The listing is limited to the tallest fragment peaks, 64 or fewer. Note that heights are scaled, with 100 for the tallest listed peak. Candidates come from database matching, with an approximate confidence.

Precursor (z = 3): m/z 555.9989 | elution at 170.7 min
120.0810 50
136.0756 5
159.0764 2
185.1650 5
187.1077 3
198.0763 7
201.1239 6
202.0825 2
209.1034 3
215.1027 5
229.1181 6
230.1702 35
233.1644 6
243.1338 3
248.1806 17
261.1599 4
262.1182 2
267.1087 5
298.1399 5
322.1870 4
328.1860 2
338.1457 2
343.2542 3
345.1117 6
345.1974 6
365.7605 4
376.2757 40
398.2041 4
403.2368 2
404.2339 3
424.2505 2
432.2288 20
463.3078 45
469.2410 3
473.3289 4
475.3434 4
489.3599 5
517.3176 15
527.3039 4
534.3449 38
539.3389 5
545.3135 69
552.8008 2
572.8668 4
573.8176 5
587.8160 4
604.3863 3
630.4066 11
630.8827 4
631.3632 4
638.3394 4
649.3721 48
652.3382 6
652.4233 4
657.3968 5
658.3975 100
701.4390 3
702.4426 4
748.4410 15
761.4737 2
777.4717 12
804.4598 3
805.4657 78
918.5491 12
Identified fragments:
376.2757: y1
463.3078: y2
534.3449: y3
649.3721: y4
748.4410: y5
345.1974: b1
432.2288: b2
545.3135: b3
658.3975: b4
805.4657: b5
918.5491: b6
631.3632: y4-H2O
527.3039: b3-H2O
404.2339: a2
517.3176: a3
630.4066: a4
777.4717: a5
159.0764: internal AS
187.1077: internal VD-CO
201.1239: internal SL
215.1027: internal VD
233.1644: internal IF-CO
261.1599: internal IF
328.1860: internal LVD
120.0810: immonium F
230.1702: intact tag
Sequence: (+229.16)-DSLIFLVDASK(+229.16), probability 99%
Modified residues: a TMT 6/10/11-plex tag on the N-terminus and a TMT 6/10/11-plex tag on K11
Elemental formula: C71[13C]8H130N14[15N]2O22
Monoisotopic mass: 1664.9755 Da
Intensity explained: 80%
Cleavages seen: 10 of 10
Protein match: X-ray repair cross-complementing protein 6 (XRCC6, P12956)
Position in protein: 36-46
Order not shown by the fragments: none

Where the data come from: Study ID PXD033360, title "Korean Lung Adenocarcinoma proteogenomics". The material is from Homo sapiens. Experimental condition: material: lung tissue; clinical group: never-smoker lung adenocarcinoma without EGFR or ALK alteration; extract: tryptic peptides, high-pH reversed-phase fraction, global proteome; fraction: 12. The digest was prepared with trypsin. Mass spectrometer Q Exactive, fragmentation HCD.